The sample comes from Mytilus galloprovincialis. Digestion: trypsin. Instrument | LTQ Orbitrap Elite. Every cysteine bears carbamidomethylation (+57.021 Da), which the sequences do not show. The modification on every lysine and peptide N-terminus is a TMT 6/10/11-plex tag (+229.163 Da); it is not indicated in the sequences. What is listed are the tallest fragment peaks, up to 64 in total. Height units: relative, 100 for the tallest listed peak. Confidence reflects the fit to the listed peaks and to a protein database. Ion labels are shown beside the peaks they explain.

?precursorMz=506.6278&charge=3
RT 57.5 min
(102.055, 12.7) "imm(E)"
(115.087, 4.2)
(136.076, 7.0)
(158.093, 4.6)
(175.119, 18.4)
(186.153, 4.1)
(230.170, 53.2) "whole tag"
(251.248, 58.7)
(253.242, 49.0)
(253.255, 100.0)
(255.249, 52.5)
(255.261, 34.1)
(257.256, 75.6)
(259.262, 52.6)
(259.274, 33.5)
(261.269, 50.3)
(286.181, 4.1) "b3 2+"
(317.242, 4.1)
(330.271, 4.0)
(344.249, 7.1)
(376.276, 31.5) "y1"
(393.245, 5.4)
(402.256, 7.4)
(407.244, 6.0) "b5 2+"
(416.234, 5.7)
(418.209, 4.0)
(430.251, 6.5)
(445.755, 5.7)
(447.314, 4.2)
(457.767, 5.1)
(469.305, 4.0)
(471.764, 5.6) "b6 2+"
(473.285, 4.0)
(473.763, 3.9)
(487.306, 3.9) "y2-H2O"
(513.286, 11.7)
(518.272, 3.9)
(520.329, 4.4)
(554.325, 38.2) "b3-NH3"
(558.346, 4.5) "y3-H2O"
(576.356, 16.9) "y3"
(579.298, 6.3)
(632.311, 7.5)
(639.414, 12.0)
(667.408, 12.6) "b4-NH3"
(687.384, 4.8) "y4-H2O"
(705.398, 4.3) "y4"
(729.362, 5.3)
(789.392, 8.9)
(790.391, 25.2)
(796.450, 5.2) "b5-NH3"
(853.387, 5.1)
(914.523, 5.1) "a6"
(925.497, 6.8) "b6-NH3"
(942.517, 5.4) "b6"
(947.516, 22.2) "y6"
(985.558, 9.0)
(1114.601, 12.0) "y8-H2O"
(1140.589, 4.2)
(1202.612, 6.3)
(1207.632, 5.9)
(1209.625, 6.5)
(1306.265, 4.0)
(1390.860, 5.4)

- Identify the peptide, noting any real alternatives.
  RQGLEEAEK
Reliability: 98%
Alternatives: none

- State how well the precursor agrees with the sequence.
  The theoretical m/z is 506.6278, which gives an error of 0.0 ppm.

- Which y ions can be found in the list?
  y1, y3, y4 and y6.

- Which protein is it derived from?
  Actinin alpha (MGAL_10B074205, A0A8B6H3U1), residues 304 to 312.

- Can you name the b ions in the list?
  b3, b5 and b6.